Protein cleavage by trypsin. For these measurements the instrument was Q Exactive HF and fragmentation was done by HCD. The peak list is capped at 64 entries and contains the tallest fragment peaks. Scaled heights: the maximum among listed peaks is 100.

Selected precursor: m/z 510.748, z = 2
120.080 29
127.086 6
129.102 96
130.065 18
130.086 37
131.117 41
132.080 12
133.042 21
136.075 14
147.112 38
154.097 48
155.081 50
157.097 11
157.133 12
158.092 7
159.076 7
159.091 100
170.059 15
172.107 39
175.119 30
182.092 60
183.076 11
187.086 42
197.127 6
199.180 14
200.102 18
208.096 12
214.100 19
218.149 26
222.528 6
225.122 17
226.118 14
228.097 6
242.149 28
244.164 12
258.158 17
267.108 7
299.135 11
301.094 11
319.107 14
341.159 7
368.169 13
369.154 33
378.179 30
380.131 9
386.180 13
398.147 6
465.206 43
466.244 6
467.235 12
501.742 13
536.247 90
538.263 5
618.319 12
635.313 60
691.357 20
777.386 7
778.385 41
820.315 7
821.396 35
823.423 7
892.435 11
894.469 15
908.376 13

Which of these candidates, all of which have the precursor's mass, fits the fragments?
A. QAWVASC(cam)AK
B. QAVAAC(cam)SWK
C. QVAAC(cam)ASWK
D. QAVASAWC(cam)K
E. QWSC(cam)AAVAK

Option A. Matched b and y ions stand at 10 for A, 4 for B, 2 for C, 4 for D and 3 for E.

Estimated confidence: confident
Fragment ions:
  129.102 y1-H2O
  130.086 y1-NH3
  133.042 immonium C(cam)
  147.112 y1
  159.076 internal AS
  159.091 immonium W
  172.107 a2
  182.092 b2-H2O
  183.076 b2-NH3
  200.102 b2
  218.149 y2
  301.094 internal ASC(cam)-H2O
  319.107 internal ASC(cam)
  368.169 b3-H2O
  369.154 b3-NH3
  378.179 y3
  386.180 b3
  465.206 y4
  467.235 b4-H2O
  501.742 parent-H2O++
  536.247 y5
  635.313 y6
  821.396 y7
  892.435 y8